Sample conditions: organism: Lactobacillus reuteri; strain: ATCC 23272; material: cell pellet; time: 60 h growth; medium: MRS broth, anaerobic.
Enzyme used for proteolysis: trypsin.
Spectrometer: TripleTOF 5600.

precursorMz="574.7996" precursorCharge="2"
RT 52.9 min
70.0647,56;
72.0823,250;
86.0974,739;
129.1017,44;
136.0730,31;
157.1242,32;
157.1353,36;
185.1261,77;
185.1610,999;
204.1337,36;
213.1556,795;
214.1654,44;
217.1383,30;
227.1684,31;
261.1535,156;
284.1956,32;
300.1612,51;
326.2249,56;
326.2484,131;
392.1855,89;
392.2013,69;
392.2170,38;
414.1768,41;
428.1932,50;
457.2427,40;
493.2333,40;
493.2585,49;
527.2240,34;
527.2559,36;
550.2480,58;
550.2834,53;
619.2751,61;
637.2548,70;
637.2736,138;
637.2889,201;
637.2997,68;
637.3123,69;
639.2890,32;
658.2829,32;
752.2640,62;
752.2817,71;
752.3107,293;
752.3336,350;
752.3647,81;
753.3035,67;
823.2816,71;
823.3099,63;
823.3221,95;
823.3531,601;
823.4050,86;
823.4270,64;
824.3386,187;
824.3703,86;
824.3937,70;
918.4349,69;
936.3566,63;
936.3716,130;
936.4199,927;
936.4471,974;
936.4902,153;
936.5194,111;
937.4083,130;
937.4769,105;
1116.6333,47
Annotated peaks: 204.1337 y2; 261.1535 y3; 392.2013 y4; 493.2333 y5; 550.2480 y6; 637.2997 y7; 752.3336 y8; 823.3531 y9; 936.4471 y10; 213.1556 b2; 326.2484 b3; 129.1017 y1-H2O; 619.2751 y7-H2O; 918.4349 y10-H2O; 185.1610 a2; 157.1353 internal-LA-CO; 185.1261 internal-LA; 72.0823 immonium V; 86.0974 immonium L/I
Likeliest peptide: VILADSGTMGGK (prob. 99%)
Modified residues: none | Elemental formula: C48H85N13O17S | Monoisotopic mass: 1147.5907 Da | Error: -5.3 ppm | Backbone bonds with an ion: 9 of 11 | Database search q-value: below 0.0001 | Protein match: Proline--tRNA ligase (proS, A5VJD4) | Location: 194-205 | Taxon: Limosilactobacillus reuteri | Precursor neutral mass: 1147.585 Da